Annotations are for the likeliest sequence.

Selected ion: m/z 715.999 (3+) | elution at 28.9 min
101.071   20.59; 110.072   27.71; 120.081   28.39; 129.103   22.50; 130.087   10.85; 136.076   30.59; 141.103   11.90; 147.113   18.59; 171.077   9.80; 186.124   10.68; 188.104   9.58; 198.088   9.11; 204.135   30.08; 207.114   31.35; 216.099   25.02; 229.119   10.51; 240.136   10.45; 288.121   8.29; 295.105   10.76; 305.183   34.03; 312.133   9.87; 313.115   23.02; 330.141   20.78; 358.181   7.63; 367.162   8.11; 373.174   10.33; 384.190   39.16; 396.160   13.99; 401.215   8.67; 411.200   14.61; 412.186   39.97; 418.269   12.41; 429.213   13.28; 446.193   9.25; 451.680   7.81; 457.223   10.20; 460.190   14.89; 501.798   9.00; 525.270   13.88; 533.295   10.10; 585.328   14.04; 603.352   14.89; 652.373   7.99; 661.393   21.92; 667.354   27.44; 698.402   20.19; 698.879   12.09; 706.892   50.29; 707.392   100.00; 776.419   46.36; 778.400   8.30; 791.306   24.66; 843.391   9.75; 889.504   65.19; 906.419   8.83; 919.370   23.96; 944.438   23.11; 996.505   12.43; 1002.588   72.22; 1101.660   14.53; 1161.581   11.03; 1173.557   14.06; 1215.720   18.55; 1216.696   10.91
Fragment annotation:
101.071,imm Q
110.072,imm H
120.081,imm F
129.103,y1-H2O
130.087,y1-NH3
136.076,imm Y
147.113,y1
288.121,b5++
396.160,b7++
446.193,b4
451.680,b8-NH3++
460.190,b8++
603.352,y5-CH4SO
667.354,y5
791.306,b7
919.370,b8
Call: HGHNETDQPSFTQPLM(ox)YK
Assignment confidence: 90%
Modified residues: oxidation on M16; Chemical formula: C93H136N26O31S; Backbone bonds with an ion: 6 of 17; From protein: 2-oxoglutarate dehydrogenase, mitochondrial (KGD1, P20967); Residues: 506-523; Precursor neutral mass: 2144.975 Da; Stretches of unproven order: H1-N4, T6-D7, P9-Q13, P14-Y17

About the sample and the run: The sample is from Saccharomyces cerevisiae. The study screens AMPylated (and phosphorylated) proteins in yeast mitochondria from wild-type cells and cells lacking the SelO-family AMPylase Fmp40. Percoll-purified mitochondria from both strains were analysed label-free, alongside Trx3-myc pull-downs from both backgrounds. A role for Atp16 serine 29 modification in ATP synthase coupling was then tested with point mutants. Experimental condition: material: mitochondria; genotype: wild type; method: Orbitrap Exploris 480, DDA positive mode. Cleaved with trypsin. Precursor fragmentation: HCD.